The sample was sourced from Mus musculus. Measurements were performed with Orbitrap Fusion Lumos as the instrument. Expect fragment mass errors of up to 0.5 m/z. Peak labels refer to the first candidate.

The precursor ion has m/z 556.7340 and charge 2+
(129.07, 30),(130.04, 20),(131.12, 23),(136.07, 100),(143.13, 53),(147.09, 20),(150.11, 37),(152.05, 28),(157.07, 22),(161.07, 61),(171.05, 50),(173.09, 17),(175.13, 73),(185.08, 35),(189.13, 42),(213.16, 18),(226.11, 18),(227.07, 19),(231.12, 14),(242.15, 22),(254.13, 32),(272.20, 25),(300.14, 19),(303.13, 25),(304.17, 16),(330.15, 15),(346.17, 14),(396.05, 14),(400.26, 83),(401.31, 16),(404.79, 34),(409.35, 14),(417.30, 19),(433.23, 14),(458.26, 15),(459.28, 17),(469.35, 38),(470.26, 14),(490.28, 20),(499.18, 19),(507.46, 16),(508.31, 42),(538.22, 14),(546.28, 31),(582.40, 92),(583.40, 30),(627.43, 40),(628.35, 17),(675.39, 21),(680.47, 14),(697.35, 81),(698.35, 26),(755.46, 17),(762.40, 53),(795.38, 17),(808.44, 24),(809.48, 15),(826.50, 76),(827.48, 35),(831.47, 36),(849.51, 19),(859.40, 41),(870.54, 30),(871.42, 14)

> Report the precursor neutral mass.
Result 1111.453 Da; calc: (m/z − 1.00728) × 2.

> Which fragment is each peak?
y1-H2O 157.07, a2 161.07, b2-H2O 171.05, y1 175.13, b2 189.13, b3-H2O 300.14, y2 303.13, y3 400.26, y3 M+1 401.31, b4 433.23, y4-H3PO4 469.35, y4-H3PO4 M+1 470.26, b5 546.28, y5-H3PO4 582.40, y5-H3PO4 M+1 583.40, y5 680.47, y6-H3PO4 697.35, y6-H3PO4 M+1 698.35, y6 795.38, y7-H3PO4 826.50, y7-H3PO4 M+1 827.48

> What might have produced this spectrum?
STEDLS[Phospho]PQR
Match probability: 99%

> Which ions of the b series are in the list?
b2, b4 and b5.